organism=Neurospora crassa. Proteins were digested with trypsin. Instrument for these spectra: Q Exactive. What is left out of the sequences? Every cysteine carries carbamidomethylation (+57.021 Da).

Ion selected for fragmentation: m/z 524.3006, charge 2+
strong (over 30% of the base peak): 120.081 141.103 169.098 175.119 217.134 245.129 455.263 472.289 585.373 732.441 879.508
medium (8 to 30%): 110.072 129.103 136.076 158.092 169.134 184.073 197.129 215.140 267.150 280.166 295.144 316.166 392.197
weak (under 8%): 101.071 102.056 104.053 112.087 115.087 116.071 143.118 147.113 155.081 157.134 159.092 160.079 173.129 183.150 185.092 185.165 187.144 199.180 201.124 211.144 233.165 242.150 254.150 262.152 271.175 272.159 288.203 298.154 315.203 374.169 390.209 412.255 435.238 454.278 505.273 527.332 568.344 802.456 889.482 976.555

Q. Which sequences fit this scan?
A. APFFLPSLR
ID confidence: confident, 99%

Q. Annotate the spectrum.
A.
* 112.087 = immonium R-NH3
* 120.081 = immonium F
* 141.103 = a2
* 158.092 = y1-NH3
* 169.098 = b2
* 173.129 = int. SL-CO
* 175.119 = y1
* 183.150 = int. LP-CO
* 185.092 = int. PS
* 201.124 = int. SL
* 211.144 = int. LP
* 217.134 = int. PF-CO
* 245.129 = int. PF
* 267.150 = int. FF-CO
* 271.175 = y2-NH3
* 288.203 = y2
* 295.144 = int. FF
* 298.154 = b3-H2O
* 316.166 = b3
* 392.197 = int. PFF
* 454.278 = y4-H2O
* 455.263 = y4-NH3
* 472.289 = y4
* 568.344 = y5-NH3
* 585.373 = y5
* 732.441 = y6
* 879.508 = y7
* 976.555 = y8

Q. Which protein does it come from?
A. WD repeat containing protein 36 (NCU07011, Q7S8D5), residues 889 to 897.

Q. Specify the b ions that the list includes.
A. b2 and b3.

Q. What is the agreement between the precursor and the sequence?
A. Error in ppm: -4.4 (calculated m/z 524.3029).